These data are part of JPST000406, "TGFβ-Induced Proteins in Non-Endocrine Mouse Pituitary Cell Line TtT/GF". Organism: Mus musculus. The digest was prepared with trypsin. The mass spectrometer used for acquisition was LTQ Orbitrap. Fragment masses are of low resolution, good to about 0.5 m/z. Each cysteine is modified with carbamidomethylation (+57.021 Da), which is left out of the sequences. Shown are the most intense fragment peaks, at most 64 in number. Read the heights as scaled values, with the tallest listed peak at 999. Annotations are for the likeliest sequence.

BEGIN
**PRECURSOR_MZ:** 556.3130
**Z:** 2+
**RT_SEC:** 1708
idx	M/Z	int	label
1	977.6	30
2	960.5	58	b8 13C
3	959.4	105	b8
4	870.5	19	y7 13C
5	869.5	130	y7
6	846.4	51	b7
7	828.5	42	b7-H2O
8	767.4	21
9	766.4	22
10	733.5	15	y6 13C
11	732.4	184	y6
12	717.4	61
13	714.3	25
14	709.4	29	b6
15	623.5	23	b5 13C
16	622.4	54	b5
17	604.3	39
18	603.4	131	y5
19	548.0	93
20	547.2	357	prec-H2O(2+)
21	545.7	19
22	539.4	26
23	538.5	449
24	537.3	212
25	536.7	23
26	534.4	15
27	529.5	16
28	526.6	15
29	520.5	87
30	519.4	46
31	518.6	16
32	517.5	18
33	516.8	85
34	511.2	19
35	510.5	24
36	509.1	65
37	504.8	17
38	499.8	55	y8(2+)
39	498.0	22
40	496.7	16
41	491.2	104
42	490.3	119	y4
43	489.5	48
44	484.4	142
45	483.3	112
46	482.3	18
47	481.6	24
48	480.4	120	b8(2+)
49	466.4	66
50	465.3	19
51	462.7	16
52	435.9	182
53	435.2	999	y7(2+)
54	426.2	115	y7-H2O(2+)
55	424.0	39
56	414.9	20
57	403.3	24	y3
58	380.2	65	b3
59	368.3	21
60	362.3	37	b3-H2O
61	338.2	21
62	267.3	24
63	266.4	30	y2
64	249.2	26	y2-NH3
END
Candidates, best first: {"LEHEISHLK[+6.0201]": 0.99}
Modified residues: a heavy SILAC label on K9; Formula: C43[13C]6H80N14O15; Calculated monoisotopic mass: 1110.6129 Da; Precursor mass error: -1.3 ppm; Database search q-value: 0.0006; Protein match: Nucleoprotein TPR (Tpr, F6ZDS4)